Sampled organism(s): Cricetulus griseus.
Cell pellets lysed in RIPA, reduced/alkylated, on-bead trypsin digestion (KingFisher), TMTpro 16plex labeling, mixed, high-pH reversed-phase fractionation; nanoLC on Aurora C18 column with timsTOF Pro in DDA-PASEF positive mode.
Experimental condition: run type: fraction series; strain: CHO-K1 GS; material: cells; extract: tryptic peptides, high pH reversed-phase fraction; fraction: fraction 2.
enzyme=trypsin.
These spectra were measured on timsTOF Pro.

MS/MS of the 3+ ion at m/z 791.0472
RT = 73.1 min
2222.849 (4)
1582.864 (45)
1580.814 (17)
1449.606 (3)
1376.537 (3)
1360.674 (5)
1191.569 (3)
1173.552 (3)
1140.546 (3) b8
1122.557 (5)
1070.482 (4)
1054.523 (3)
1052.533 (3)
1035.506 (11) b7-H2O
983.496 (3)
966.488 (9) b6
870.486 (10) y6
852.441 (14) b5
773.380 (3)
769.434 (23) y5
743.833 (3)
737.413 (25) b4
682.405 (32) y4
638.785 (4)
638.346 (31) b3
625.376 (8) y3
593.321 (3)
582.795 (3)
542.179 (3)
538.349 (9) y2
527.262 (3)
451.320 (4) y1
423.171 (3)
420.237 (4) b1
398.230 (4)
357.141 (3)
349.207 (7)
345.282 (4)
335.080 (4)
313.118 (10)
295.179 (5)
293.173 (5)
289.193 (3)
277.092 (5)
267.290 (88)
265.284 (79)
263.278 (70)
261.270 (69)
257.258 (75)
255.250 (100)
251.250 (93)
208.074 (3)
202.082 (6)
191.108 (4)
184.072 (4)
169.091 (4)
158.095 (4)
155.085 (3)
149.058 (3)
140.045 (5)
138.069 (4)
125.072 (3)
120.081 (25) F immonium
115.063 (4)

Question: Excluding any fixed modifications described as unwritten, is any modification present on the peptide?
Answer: Yes. Present: a TMTpro tag on the N-terminus, carbamidomethylation on C11 and a TMTpro tag on K17.

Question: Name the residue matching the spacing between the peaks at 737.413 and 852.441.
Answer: gap=115.028; residue=aspartate (D); residue mass=115.027

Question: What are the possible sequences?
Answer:
* [TMTpro]-DAFVDNSSSNC[Carbamidomethyl]TSGSSK[TMTpro] - 99%

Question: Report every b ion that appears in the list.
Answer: b1, b3, b4, b5, b6 and b8.

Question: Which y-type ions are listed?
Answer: y1, y2, y3, y4, y5 and y6.

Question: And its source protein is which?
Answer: Ataxin-2 isoform X3 (Atxn2, A0A9J7FYN4), residues 807 to 823 (other genes whose proteins hold it: 3).

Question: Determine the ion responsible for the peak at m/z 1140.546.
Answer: m/z 1140.546 represents b8, namely the first 8 residues (DAFVDNSS), charge 1+.